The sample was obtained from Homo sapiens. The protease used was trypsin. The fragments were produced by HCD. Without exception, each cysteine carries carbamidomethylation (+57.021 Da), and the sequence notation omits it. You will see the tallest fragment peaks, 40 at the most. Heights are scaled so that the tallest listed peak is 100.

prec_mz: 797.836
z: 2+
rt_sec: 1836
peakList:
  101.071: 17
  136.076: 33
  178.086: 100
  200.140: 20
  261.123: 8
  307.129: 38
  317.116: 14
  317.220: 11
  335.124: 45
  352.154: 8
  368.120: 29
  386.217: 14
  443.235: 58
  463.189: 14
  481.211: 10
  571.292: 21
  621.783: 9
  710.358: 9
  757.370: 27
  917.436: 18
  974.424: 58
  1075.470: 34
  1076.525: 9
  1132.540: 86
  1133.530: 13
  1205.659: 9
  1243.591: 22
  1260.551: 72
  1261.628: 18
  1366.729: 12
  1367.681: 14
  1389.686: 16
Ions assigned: y3 at 386.22, y4 at 443.24, y5 at 571.29, y6 at 757.37, y8 at 974.42, y9 at 1075.47, y11 at 1260.55, b2 at 335.12, b3 at 463.19, y11-H2O++ at 621.78, b2-H2O at 317.12, a1 at 178.09, a2 at 307.13, Q immonium at 101.07, Y immonium at 136.08
Proposed sequence: (ac)-YEQGTGCWQGPNR
Estimated confidence: 99%
Could also be: nothing close
Theoretical neutral mass: 1593.6630 Da
Share of listed intensity explained: 64%
Stretches of unproven order: Y1-E2, G6-C7, P11-R13